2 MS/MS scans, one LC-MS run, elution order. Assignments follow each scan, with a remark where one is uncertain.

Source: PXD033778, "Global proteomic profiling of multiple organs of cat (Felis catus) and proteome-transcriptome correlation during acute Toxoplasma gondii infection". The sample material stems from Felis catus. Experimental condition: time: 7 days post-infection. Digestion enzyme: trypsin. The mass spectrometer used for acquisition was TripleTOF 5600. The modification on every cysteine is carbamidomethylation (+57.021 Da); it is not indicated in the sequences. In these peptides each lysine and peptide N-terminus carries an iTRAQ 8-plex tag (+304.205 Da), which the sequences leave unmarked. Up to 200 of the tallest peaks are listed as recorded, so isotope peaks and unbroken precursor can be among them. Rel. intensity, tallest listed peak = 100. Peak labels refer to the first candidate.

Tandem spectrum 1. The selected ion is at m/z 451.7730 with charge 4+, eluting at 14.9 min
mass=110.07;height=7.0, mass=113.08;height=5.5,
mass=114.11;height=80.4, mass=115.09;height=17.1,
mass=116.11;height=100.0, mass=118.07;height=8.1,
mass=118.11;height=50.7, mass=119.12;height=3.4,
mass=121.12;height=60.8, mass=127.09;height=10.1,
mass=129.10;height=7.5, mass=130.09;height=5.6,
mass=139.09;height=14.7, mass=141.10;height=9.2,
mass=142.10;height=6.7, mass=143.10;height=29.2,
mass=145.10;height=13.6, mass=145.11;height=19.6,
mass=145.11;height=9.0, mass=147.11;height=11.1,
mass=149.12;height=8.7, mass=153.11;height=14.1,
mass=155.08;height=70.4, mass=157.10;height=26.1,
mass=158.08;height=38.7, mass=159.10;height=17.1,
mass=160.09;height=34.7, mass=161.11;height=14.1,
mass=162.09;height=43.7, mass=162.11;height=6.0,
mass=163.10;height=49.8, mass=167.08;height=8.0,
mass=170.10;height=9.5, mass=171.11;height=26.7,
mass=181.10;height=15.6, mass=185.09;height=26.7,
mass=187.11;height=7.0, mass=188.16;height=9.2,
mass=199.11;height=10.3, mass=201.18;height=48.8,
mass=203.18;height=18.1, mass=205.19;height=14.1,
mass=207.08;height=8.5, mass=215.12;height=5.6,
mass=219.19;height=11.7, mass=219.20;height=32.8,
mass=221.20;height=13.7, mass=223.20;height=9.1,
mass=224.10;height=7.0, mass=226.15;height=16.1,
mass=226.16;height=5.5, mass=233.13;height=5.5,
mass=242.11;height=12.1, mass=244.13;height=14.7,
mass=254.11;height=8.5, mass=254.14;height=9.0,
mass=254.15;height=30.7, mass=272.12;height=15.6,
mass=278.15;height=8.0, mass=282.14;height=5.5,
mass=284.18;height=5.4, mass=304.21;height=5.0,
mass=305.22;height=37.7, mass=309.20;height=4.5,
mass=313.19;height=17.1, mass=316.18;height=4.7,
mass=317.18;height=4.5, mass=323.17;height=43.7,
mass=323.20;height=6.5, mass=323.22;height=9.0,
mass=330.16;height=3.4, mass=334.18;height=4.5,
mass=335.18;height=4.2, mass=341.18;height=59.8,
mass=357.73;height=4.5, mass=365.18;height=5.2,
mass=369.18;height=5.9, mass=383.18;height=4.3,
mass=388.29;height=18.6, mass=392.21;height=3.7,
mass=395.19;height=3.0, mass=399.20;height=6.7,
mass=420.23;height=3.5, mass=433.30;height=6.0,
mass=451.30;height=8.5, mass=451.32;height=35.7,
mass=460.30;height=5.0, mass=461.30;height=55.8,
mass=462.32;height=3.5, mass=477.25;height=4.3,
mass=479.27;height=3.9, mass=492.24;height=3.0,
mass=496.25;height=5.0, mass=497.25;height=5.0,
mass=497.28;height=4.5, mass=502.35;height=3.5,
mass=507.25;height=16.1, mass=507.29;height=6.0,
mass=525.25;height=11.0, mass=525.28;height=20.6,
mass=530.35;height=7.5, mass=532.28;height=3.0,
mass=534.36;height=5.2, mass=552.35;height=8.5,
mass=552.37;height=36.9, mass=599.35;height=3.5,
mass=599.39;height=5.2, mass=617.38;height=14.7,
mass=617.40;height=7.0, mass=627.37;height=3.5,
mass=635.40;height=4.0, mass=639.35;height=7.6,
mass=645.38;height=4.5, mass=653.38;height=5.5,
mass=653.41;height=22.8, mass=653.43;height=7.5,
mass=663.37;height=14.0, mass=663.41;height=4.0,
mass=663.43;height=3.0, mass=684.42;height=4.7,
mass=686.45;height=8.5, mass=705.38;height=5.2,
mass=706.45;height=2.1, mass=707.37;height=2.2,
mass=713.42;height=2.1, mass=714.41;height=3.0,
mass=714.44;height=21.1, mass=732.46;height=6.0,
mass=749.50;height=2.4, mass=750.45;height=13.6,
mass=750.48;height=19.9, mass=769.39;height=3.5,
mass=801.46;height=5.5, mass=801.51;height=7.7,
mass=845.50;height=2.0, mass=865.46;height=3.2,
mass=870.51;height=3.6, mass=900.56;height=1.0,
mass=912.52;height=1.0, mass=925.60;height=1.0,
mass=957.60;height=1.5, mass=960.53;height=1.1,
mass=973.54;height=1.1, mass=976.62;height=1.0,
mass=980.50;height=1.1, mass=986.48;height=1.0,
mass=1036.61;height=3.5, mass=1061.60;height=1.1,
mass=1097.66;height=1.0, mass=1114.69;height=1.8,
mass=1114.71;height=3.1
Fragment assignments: nothing assigned
Possible peptides: not identified

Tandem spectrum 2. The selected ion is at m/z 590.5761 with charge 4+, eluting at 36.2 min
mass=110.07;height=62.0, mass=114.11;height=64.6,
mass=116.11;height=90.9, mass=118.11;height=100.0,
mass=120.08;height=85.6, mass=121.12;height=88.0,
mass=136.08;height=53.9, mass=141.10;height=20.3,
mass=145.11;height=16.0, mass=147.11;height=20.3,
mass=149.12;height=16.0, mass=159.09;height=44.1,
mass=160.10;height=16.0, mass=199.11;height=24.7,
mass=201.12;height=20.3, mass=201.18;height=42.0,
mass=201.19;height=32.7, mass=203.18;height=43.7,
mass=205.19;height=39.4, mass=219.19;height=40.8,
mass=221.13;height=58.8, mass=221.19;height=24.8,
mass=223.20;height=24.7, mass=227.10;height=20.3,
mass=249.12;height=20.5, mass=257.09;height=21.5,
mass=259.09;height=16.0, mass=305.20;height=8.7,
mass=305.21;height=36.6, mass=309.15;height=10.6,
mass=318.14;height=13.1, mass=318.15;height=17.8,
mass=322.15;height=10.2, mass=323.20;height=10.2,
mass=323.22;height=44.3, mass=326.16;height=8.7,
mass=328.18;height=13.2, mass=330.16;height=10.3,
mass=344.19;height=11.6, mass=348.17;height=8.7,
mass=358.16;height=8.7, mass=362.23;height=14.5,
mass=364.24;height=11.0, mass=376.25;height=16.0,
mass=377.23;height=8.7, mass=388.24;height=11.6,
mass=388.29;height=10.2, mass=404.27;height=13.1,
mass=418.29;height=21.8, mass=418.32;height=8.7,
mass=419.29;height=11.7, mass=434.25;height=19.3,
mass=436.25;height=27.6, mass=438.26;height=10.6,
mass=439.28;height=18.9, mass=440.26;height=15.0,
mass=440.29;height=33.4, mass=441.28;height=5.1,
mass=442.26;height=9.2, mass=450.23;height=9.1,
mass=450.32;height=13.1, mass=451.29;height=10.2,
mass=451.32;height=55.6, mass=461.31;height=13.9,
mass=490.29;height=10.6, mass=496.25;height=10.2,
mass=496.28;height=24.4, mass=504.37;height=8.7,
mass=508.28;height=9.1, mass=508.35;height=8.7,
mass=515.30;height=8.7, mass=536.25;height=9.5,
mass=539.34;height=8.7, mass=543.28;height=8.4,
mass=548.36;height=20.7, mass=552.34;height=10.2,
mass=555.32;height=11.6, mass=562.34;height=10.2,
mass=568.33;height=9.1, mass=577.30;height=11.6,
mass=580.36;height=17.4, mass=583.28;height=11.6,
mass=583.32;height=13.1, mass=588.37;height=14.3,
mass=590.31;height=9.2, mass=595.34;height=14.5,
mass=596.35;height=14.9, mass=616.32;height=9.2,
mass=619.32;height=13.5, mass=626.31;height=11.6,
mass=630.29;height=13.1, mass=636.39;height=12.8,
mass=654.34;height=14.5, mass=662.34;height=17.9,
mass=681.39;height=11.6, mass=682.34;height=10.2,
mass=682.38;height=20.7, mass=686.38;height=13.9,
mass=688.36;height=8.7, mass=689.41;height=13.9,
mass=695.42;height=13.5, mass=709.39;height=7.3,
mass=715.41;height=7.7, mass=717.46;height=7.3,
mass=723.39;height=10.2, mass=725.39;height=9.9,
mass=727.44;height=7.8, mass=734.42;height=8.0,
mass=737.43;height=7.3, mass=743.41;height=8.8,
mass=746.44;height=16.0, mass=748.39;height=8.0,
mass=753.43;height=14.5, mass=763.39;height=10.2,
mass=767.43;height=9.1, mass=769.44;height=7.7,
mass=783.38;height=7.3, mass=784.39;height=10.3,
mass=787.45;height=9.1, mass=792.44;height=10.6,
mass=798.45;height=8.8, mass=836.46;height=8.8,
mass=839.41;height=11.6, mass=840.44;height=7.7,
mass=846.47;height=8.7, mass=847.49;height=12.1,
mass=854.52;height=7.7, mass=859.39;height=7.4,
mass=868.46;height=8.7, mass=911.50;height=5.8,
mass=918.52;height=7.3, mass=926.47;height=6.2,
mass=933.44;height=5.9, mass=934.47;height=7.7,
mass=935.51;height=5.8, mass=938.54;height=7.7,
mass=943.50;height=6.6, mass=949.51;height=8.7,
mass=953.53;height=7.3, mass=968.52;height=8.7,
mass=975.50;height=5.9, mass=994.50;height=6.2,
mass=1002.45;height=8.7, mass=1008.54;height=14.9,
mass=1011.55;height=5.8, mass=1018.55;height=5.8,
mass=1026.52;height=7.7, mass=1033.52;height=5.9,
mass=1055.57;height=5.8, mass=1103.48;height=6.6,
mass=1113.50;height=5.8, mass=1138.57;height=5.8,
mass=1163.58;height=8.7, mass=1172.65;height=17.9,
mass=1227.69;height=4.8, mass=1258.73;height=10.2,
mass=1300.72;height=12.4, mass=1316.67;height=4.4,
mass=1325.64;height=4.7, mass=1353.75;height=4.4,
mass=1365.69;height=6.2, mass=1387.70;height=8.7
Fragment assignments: nothing assigned
Possible peptides: no confident match